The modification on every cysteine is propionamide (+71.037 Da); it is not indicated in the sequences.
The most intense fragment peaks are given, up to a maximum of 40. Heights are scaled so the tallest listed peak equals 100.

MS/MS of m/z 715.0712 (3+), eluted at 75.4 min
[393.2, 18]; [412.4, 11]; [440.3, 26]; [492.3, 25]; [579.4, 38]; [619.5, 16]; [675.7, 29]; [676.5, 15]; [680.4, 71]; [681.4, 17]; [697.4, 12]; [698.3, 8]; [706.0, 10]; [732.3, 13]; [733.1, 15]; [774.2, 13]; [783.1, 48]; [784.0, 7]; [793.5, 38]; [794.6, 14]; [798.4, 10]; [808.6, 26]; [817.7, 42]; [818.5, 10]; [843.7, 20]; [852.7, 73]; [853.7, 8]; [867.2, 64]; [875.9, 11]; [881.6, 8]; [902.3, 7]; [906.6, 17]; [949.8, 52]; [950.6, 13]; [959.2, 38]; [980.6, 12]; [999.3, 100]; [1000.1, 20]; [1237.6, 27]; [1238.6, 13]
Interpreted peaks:
m/z 393.2: y3
m/z 440.3: b4
m/z 492.3: y4
m/z 579.4: y5
m/z 619.5: b13 2+
m/z 675.7: b14 2+
m/z 680.4: y6
m/z 732.3: b15 2+ or y14 2+
m/z 774.2: b16-H2O 2+
m/z 783.1: b16 2+
m/z 793.5: y7
m/z 794.6: y7 iso1
m/z 817.7: b17-H2O 2+
m/z 843.7: y17-H2O 2+
m/z 852.7: y17 2+
m/z 867.2: b18-H2O 2+
m/z 875.9: b18 2+
m/z 881.6: b9
m/z 902.3: y18 2+
m/z 906.6: y8
m/z 949.8: b19 2+
m/z 959.2: y19 2+
m/z 980.6: b10
m/z 999.3: b20 2+
m/z 1237.6: b13
m/z 1238.6: b13 iso1
Assignment: LLNVPSGEAVGAEILTSVFVK
P(correct): 0.99
Modified residues: none
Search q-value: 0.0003
Order not fixed by the main ion series: P5-A9, G11-E13

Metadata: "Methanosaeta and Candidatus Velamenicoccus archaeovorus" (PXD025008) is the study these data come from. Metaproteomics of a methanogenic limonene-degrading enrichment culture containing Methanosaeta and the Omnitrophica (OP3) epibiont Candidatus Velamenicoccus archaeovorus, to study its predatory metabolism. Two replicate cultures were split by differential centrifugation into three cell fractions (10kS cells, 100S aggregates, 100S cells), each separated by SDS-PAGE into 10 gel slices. Differential ultracentrifugation (10 000 S and 100 S), protein extraction, SDS-PAGE with 10 slices per lane, in-gel trypsin digestion, C18 ZipTip cleanup, Easy-nLC II nano-HPLC with LTQ Orbitrap Velos MS/MS. Sample details: run type: fraction series; organism: Methanosaeta and Candidatus Velamenicoccus archaeovorus (enrichment culture); material: cells; medium: methanogenic medium with limonene as carbon source; fraction: gel slice 10. Digestion of the proteins employed trypsin. Which instrument and fragmentation? LTQ Orbitrap Velos and CID. Fragment tolerance: 0.5 m/z.